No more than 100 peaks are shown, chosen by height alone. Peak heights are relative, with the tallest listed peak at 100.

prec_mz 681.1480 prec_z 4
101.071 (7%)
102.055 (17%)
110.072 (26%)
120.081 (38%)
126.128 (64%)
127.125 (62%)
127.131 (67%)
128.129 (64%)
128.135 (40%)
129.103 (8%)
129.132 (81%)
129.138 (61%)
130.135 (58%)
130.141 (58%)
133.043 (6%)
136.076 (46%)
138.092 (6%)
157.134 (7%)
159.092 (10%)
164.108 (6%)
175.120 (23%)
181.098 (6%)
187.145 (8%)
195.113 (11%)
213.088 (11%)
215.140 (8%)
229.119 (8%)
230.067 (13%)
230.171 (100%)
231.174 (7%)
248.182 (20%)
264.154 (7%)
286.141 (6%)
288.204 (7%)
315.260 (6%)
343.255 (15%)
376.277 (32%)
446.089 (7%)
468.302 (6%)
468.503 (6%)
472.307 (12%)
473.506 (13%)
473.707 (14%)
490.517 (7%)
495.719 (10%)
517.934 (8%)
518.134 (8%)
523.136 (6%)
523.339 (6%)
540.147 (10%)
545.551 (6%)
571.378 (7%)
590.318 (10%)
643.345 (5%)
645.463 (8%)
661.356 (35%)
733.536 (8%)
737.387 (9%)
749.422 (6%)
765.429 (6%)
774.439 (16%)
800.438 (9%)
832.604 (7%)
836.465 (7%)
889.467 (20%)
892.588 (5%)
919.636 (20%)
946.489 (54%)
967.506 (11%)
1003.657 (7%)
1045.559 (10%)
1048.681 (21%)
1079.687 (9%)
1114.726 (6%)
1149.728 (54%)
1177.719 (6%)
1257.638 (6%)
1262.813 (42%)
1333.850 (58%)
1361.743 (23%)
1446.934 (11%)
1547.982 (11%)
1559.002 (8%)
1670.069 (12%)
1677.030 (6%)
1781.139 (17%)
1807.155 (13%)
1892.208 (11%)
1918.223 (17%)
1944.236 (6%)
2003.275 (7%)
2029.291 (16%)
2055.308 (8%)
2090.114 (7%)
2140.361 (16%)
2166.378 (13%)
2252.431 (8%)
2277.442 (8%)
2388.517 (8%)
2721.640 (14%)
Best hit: [+229.1629]-IC[+57.0215]SALDGVETLAITESVK[+229.1629]K[+229.1629] (high)
PTMs: a TMT 6/10/11-plex tag on the N-terminus, carbamidomethylation on C2, a TMT 6/10/11-plex tag on K18 and a TMT 6/10/11-plex tag on K19; Elemental formula: C111[13C]12H212N25[15N]3O37S; Mass error: +1.0 ppm; Share of listed intensity explained: 62%; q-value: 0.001; Source protein: Phosphatidylinositol 4-phosphate 3-kinase C2 domain-containing subunit alpha (PIK3C2A, O00443); Organism: Homo sapiens; Residues the ladder does not order: C2-S3
Peak identities: 102.055 -> imm(E), 126.128 -> tag reporter, 127.125 -> tag reporter, 127.131 -> tag reporter, 128.129 -> tag reporter, 128.135 -> tag reporter, 129.132 -> tag reporter, 129.138 -> tag reporter, 130.135 -> tag reporter, 130.141 -> tag reporter, 133.043 -> imm(C(cam)), 230.171 -> intact tag, 231.174 -> intact tag isotope, 286.141 -> internal LDG, 315.260 -> a1, 343.255 -> b1, 376.277 -> y1, 590.318 -> b3, 643.345 -> b4-H2O, 661.356 -> b4, 733.536 -> y2, 774.439 -> b5, 832.604 -> y3, 889.467 -> b6, 919.636 -> y4, 946.489 -> b7, 1045.559 -> b8, 1048.681 -> y5, 1149.728 -> y6, 1257.638 -> b10-H2O, 1262.813 -> y7, 1333.850 -> y8, 1446.934 -> y9, 1547.982 -> y10, 1677.030 -> y11

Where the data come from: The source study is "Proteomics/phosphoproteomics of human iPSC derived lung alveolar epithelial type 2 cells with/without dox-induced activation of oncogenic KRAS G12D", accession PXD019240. The sample under study is from Homo sapiens. Experimental condition: strain: iPSC line with NKX2-1 GFP and SFTPC tdTomato reporters; material: iPSC-derived alveolar epithelial type 2 cells; genotype: doxycycline-inducible KRAS G12D in AAVS1; extract: whole proteome; tmt mix: doxycycline vs vehicle. The proteins had been digested by trypsin. Instrument | Q Exactive HF-X. Note that fragments of known charge are reported as if singly charged.